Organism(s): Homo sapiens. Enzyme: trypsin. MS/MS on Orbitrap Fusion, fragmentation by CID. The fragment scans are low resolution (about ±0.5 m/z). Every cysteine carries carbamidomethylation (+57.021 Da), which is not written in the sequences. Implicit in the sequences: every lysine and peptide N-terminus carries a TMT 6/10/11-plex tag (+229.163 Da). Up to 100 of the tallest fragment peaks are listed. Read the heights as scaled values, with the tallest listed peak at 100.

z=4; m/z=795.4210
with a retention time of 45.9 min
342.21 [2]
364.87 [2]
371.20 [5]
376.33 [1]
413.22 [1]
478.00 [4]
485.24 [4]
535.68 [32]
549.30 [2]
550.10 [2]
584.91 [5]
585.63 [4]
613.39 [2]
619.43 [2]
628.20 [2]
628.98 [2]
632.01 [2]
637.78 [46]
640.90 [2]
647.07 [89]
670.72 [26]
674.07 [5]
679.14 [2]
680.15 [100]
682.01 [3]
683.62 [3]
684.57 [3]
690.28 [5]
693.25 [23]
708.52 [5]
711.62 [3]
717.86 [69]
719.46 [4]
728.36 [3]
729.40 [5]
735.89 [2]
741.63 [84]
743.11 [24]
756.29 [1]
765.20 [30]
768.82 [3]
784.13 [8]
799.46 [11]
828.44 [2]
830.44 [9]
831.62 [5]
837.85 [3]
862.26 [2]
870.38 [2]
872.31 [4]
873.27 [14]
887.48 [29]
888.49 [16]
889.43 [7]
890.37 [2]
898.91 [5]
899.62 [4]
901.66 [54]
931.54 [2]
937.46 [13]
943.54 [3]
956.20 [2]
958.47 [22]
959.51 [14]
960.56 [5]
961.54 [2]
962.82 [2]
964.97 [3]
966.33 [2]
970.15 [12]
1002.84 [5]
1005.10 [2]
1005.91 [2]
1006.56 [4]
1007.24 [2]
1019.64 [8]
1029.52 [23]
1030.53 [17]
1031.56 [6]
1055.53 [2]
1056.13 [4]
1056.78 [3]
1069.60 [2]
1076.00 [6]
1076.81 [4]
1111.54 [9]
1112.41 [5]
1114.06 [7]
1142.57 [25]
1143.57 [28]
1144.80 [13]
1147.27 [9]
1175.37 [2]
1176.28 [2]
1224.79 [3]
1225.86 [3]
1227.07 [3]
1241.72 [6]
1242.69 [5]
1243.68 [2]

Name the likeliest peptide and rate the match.
  RATVAPEDVSEVIFGHVLAAGCGQNPVR (0.99)

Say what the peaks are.
y3 371.20, y4 485.24, b8²⁺ 535.68, y5 613.39, b16³⁺ 647.07, b17³⁺ 680.15, b11²⁺ 693.25, y7 830.44, y7 isotope 831.62, y8-NH3 870.38, y8 887.48, y8 isotope 888.49, y9 958.47, y9 isotope 959.51, y10 1029.52, y10 isotope 1030.53, y20²⁺ 1055.53, b8 1069.60, b19²⁺ 1111.54, y11 1142.57, y12 1241.72, y12 isotope 1242.69

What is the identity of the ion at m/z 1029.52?
m/z 1029.52 is y10: the last 10 residues (AAGCGQNPVR), charge 1+.

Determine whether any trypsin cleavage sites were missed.
Yes, 1; the enzyme did not cut after R1.